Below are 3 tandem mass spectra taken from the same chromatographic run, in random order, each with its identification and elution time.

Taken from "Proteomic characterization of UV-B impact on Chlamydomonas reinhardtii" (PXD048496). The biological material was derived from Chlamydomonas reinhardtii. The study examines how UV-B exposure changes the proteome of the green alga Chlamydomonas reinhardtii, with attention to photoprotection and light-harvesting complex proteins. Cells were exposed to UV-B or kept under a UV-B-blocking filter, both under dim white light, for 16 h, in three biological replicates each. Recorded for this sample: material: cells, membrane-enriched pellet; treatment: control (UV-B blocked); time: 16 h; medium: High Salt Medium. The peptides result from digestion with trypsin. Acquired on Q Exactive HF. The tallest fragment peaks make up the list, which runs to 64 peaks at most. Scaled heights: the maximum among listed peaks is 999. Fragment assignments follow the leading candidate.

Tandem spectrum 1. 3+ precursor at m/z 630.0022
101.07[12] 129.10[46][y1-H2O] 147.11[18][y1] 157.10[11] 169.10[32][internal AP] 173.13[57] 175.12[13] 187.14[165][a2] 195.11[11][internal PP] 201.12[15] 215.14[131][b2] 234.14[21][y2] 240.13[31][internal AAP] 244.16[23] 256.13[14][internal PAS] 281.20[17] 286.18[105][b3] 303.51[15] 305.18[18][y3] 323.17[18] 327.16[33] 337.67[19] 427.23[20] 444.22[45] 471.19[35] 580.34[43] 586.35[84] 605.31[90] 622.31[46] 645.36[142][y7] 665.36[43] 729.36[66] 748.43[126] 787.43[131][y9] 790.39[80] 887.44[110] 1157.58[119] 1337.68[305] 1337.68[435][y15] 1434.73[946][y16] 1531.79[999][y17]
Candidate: TLAAPPPASSHAAAPAATASK [almost certain]
Retention time: 12.4 min

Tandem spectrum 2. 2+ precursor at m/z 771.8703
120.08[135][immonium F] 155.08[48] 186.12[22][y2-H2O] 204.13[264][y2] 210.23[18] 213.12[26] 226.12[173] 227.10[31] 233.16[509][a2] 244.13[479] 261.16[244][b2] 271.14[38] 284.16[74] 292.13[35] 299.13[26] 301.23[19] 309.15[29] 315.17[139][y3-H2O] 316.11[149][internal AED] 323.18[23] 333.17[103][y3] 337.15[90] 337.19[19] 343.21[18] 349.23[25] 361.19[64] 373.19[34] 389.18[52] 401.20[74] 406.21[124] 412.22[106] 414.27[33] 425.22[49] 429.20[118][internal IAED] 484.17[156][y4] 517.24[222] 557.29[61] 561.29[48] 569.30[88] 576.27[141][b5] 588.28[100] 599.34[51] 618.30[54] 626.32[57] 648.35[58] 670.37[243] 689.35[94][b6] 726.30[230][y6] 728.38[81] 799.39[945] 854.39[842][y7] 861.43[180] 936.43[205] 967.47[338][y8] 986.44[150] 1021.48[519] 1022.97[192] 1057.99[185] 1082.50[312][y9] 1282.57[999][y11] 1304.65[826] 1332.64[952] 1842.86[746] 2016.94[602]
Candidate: FIAEDIKIEC[Trioxidation]EGK [highly likely]
Retention time: 33.5 min

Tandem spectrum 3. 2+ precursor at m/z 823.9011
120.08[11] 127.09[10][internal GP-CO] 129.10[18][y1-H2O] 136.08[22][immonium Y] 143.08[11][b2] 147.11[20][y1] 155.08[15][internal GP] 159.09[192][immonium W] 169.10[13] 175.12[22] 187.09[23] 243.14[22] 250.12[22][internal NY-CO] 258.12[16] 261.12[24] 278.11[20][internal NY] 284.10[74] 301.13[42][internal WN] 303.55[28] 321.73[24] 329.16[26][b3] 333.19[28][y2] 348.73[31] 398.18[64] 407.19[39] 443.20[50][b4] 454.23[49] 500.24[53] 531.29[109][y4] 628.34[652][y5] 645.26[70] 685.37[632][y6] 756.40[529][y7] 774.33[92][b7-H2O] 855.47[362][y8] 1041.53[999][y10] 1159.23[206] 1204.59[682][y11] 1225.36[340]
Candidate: AAWNYGEVAGPPTWK [almost certain]
Retention time: 53.0 min